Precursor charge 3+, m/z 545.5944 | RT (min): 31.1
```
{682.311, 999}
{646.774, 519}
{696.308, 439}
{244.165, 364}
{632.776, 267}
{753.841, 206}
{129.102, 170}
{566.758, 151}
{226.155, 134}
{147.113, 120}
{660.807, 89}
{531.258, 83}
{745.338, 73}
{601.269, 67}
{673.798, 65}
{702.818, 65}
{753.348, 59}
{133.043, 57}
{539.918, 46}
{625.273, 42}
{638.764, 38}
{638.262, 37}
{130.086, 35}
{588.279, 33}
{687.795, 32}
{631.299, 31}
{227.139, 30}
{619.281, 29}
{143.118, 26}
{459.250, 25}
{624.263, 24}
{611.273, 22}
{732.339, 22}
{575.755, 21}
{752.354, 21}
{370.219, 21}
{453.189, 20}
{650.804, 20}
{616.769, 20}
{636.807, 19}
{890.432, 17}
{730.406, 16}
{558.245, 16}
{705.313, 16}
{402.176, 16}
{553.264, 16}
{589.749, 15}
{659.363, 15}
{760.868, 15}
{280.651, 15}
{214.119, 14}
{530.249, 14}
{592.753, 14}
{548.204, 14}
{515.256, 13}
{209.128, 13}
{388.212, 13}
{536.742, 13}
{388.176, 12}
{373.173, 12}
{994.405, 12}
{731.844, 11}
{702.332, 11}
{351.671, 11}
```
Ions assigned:
147.113 y1 +K
244.165 y2 +P
659.363 y5 +RC[Carbamidomethyl]V
730.406 y6 +A
890.432 y7 +C[Carbamidomethyl]
553.264 y9²⁺ +TN
760.868 y12²⁺ +VRC[Carbamidomethyl]
214.119 b2 +[Carbamyl]-AV
370.219 b3 +R
530.249 b4 +C[Carbamidomethyl]
631.299 b5 +T
745.338 b6 +N
373.173 b6²⁺
453.189 b7²⁺ +C[Carbamidomethyl]
566.758 b9²⁺ +AR
646.774 b10²⁺ +C[Carbamidomethyl]
696.308 b11²⁺ +V
129.102 y1-H2O
130.086 y1-NH3
226.155 y2-H2O
227.139 y2-NH3
702.332 y11-H2O²⁺
702.818 y11-NH3²⁺
752.354 y12-NH3²⁺
558.245 b9-NH3²⁺
638.262 b10-NH3²⁺
687.795 b11-NH3²⁺
539.918 precursor-NH3³⁺
388.176 int(C[Carbamidomethyl]AR)
548.204 int(C[Carbamidomethyl]ARC[Carbamidomethyl])
133.043 imm C(cam)
638.764 b10-NH3²⁺ 13C
Ranked matches:
1. [Carbamyl]-AVRC[Carbamidomethyl]TNC[Carbamidomethyl]ARC[Carbamidomethyl]VPK 0.85
Mods: carbamylation on the N-terminus, carbamidomethylation on C4, carbamidomethylation on C7 and carbamidomethylation on C10
Calculated monoisotopic mass: 1633.7599 Da
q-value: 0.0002
Protein match: 40S ribosomal protein S26 (LOC113503792, A0A7E5WLS0)
Residues: 55-67
Species: Trichoplusia ni
Precursor neutral mass: 1633.761 Da

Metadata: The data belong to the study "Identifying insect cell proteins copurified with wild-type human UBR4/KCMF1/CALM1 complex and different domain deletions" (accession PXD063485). The sample comes from Trichoplusia ni. Recorded for this sample: strain: High Five cells; material: purified recombinant human UBR4/KCMF1/CALM1 complex with copurified insect proteins; extract: HisTrap affinity and size-exclusion purification. Proteins were subjected to digestion with trypsin. For these measurements the instrument was Orbitrap Exploris 480 and fragmentation was done by HCD.